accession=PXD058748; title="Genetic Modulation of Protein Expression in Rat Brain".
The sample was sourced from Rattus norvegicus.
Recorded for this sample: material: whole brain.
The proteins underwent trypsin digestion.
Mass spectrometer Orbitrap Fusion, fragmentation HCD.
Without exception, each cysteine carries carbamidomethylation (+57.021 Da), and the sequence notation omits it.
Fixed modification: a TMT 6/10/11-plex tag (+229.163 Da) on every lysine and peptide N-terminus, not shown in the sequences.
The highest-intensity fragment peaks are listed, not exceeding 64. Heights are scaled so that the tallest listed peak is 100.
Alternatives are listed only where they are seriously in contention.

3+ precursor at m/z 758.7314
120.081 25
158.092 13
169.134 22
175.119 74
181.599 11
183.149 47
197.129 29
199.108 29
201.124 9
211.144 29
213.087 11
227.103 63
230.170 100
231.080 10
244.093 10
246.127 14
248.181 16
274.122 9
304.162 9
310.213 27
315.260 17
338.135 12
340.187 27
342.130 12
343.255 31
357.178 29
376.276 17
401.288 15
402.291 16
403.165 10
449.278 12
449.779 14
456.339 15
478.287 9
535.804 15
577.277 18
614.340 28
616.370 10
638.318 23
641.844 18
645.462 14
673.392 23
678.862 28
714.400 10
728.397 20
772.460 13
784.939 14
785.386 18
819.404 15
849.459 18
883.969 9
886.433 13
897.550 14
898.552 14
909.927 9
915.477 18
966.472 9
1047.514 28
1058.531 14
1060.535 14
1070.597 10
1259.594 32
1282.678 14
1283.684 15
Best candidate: LICGVSRPDEVLECIER [secure]
PTMs: only the fixed ones | Error: +0.6 ppm | Explained intensity: 42% | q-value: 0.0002 | From protein: Queuine tRNA-ribosyltransferase accessory subunit 2 (Qtrt2, A0A1W2Q6P4) | Observed mass: 2273.172 Da | Residues the ladder does not order: S6-R7, P8-D9, C14-I15
Ions assigned:
intact tag	230.170
y1	175.119
y10	1259.594
b1	343.255
b9++	614.340
b10++	678.862
y8	1047.514
b4	673.392
b11++	728.397
b13++	849.459
y4	577.277
a1	315.260
y6	819.404
b2	456.339
b12++	784.939
y1-NH3	158.092
b5	772.460
internal-PDE	342.130
b3	616.370
internal-LEC	403.165
y2	304.162
y16++	966.472
y15++	909.927